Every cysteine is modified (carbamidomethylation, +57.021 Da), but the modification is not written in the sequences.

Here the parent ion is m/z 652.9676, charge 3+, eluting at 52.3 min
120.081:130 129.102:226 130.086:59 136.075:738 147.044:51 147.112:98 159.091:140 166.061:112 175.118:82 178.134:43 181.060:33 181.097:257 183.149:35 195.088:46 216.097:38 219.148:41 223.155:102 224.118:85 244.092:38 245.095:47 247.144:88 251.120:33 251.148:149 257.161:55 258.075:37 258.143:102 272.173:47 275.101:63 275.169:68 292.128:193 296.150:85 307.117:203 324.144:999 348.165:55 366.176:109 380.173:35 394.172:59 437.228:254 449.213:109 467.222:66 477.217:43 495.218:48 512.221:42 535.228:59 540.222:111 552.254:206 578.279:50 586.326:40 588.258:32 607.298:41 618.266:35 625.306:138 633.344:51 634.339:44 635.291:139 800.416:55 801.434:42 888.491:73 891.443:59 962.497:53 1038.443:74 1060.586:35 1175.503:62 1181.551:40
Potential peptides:
#1 YQVFMLHSNMQTSDQK | fairly high
Monoisotopic mass: 1955.8870 Da; Mass error: -3.1 ppm; Explained intensity: 32%; Bond coverage: 6 of 15; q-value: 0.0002; Protein: 3'-5' RNA helicase YTHDC2 (Ythdc2, B2RR83); Position in protein: 671-686
Peak assignments:
136.08: Imm-Y
129.10: y1-H2O
552.25: b9-NH3²⁺
292.13: b2
120.08: Imm-F
258.14: y2-NH3
147.11: y1
1038.44: y9
275.17: y2
275.10: b2-NH3
1175.50: y10
130.09: y1-NH3
257.16: y2-H2O
578.28: y5
588.26: y10²⁺

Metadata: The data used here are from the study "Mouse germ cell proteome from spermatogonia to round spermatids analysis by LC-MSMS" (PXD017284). This sample is of Mus musculus origin. Sample conditions: material: male germ cells; fraction: fraction 4. Protease for the digest: trypsin. For these measurements the instrument was Q Exactive HF and fragmentation was done by HCD.